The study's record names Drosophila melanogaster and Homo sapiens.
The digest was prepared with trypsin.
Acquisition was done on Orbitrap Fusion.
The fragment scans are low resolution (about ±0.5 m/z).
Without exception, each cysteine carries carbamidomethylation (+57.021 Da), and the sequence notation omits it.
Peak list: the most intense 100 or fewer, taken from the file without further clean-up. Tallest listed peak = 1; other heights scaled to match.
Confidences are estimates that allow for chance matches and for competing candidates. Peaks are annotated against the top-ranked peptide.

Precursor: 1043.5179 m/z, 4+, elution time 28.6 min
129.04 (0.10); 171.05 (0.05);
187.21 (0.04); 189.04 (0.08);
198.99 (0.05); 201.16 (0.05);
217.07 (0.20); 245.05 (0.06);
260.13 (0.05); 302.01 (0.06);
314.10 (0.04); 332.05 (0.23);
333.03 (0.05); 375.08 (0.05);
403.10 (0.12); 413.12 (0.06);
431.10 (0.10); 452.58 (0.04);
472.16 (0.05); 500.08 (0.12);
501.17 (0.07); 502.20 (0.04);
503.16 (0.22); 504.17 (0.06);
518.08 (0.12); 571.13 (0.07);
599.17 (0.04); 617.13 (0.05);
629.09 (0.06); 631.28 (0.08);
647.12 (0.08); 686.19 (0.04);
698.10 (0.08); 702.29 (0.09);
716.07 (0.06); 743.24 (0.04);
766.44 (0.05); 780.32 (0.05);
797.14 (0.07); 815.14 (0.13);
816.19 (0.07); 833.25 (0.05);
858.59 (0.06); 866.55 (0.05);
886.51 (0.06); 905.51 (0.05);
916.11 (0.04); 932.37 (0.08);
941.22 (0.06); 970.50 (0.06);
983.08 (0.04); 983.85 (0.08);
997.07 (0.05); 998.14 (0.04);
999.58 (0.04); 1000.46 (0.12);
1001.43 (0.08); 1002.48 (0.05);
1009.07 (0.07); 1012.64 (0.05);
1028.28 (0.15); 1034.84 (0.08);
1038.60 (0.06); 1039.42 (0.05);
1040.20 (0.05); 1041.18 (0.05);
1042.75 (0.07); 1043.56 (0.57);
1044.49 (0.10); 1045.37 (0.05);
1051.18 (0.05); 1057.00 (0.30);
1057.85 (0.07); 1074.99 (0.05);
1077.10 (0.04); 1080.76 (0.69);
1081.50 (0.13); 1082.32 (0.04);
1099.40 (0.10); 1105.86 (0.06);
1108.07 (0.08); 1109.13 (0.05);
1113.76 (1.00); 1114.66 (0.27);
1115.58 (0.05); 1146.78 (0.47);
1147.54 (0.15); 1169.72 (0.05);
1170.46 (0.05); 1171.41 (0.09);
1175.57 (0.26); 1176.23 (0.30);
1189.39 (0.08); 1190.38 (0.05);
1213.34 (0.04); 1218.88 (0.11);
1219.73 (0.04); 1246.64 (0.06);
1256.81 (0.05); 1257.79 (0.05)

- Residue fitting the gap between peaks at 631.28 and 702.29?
  Gap 71.01: alanine (A), residue mass 71.04.

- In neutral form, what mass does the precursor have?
  4170.042 Da, from (m/z − 1.00728) × 4.

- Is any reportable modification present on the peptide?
  Modifications to report: none.

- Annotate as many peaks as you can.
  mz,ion
503.16,y5+
631.28,y6+
702.29,y7+
886.51,y9+
1000.46,y10+
1099.40,y11+
1246.64,y12+
1057.00,y29+++
1080.76,y30+++
1113.76,y31+++
1146.78,y32+++
1175.57,y33+++
1218.88,y34+++
217.07,b2+
332.05,b3+
403.10,b4+
518.08,b5+
647.12,b6+
833.25,b8+
932.37,b9+
1171.41,b22++
129.04,y1-H2O+
1081.50,y11-H2O+
198.99,b2-H2O+
500.08,b5-H2O+
629.09,b6-H2O+
815.14,b8-H2O+
189.04,a2+
504.17,y5+ M+1
816.19,b8-H2O+ M+1
1001.43,y10+ M+1
1082.32,y11-H2O+ M+1

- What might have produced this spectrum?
  SEDADESVVASGDVTIKEEESYDDKLIFVNAIAKPMAGK (0.90)

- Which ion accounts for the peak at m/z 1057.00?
  Peak m/z 1057.00 -> y29+++: the last 29 residues (SGDVTIKEEESYDDKLIFVNAIAKPMAGK), charge 3+.

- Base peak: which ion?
  The m/z 1113.76 peak is y31+++, meaning the last 31 residues (VASGDVTIKEEESYDDKLIFVNAIAKPMAGK), charge 3+.

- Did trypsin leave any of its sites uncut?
  The chain stayed uncut after K17 and K25, which makes 2.

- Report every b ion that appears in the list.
  b2, b3, b4, b5, b6, b8, b9 and b22.